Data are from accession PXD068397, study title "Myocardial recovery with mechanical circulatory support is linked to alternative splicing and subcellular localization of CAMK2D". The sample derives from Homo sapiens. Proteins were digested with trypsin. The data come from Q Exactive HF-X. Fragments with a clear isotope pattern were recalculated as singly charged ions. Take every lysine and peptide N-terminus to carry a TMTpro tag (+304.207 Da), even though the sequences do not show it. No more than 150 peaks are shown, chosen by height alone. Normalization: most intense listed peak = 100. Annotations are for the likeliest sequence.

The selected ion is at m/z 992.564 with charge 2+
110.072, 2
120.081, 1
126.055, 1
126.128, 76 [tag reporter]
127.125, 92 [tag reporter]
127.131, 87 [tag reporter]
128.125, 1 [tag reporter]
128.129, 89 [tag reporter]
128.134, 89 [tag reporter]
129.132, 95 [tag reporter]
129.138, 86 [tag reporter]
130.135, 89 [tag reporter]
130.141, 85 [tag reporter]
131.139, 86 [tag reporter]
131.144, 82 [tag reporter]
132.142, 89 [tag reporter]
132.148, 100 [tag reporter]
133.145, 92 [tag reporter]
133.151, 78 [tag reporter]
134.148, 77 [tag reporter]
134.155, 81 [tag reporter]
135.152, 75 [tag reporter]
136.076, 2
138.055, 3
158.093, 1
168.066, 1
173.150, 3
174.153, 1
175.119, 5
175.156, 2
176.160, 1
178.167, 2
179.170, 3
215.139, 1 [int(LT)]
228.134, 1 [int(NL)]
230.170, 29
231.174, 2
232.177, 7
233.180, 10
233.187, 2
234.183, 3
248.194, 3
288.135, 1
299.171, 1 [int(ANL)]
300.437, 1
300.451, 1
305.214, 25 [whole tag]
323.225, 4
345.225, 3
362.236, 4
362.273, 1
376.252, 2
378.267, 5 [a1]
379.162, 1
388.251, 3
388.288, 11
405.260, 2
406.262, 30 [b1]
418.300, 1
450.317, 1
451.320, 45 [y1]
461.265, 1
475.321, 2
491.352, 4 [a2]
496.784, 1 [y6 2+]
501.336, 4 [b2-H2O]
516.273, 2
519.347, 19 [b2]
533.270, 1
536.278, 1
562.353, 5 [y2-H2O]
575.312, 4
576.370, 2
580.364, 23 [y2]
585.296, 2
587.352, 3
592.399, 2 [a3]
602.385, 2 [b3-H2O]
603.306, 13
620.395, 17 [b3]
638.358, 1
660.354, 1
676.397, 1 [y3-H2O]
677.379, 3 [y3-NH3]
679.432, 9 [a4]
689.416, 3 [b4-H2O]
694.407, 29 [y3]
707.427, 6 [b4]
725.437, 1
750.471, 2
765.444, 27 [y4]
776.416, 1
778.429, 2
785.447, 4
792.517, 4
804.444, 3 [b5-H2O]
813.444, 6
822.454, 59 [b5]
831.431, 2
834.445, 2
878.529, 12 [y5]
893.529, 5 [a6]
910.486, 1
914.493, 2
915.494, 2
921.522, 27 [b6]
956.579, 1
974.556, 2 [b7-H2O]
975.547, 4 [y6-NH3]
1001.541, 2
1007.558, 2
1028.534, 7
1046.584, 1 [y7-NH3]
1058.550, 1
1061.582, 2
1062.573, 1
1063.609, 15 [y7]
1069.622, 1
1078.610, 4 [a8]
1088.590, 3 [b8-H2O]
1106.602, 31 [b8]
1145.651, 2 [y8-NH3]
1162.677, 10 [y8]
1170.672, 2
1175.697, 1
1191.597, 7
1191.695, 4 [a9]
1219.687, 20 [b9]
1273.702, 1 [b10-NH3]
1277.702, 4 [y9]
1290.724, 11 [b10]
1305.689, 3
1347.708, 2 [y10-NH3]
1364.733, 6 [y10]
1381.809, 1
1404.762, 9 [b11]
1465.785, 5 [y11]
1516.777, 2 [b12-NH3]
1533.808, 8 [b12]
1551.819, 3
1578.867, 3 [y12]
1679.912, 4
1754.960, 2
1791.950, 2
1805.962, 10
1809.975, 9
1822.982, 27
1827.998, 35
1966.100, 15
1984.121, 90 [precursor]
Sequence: TLTSDVANLANEK
Probability: 0.99
Modifications: only the fixed ones
Molecular formula: C73[13C]14H148N18[15N]4O29
Monoisotopic mass: 1983.1134 Da
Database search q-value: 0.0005
Protein match: Rho-associated protein kinase 2 (ROCK2, O75116)
Position in protein: 977-989
Neutral mass: 1983.113 Da